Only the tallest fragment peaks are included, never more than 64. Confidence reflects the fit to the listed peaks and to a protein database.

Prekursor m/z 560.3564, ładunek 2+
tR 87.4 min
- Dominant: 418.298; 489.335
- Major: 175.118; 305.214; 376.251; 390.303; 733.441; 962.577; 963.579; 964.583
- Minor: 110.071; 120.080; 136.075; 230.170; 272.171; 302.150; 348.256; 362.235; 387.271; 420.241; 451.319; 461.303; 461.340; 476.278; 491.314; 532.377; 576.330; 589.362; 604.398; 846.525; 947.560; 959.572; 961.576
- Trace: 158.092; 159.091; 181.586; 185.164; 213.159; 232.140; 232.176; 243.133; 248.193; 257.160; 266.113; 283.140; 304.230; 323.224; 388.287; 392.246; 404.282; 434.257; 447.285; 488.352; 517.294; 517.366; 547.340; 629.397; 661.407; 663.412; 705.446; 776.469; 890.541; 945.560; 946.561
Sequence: [TMTpro]-SVLELVR
Estimated confidence: 90%
Modified residues: a TMTpro tag on the N-terminus
Formula: C44[13C]7H91N11[15N]2O14
Monoisotopic mass: 1118.6984 Da
Bonds covered: 6 of 6
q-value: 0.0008
Order not fixed by the main ion series: none
Fragment assignments: 175.118: y1, 387.271: y3, 629.397: y5, 392.246: b1, 491.314: b2, 604.398: b3, 733.441: b4, 846.525: b5, 158.092: y1-NH3, 257.160: y2-NH3, 705.446: a4, 305.214: whole tag

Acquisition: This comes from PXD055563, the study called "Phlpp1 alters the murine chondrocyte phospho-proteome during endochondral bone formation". The sample was obtained from Mus musculus. Sample details: material: chondrocytes; extract: total protein (unenriched); fraction: 11. Proteins were digested with trypsin. What were the spectra measured on? Orbitrap Fusion Lumos.